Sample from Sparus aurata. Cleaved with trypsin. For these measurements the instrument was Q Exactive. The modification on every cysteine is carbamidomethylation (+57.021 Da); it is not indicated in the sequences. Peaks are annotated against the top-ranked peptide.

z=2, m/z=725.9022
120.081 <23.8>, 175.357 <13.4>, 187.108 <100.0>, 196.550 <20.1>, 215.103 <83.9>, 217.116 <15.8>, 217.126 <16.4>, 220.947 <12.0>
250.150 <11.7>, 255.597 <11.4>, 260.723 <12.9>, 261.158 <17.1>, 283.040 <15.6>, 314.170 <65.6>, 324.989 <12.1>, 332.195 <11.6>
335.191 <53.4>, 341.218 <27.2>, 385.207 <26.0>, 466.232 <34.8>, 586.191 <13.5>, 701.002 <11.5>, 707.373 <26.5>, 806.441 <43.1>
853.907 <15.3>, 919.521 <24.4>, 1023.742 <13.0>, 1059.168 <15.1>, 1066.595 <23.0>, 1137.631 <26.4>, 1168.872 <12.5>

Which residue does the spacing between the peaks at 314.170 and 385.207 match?
The observed gap, 71.037, agrees with the residue mass of alanine (A), 71.037.

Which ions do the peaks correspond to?
335.191 y3+ +STK
466.232 y4+ +M
707.373 y6+ +QL
806.441 y7+ +V
919.521 y8+ +L
1066.595 y9+ +F
1137.631 y10+ +A
215.103 b2+ +DV
314.170 b3+ +V
385.207 b4+ +A
187.108 a2+
261.158 internal-FL
332.195 internal-AFL
341.218 internal-LVQ
120.081 Imm-F

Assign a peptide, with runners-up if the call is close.
DVVAFLVQLMSTK
Match confidence: 0.99

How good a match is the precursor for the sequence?
From the calculated m/z, 725.9023, an error of -0.2 ppm follows.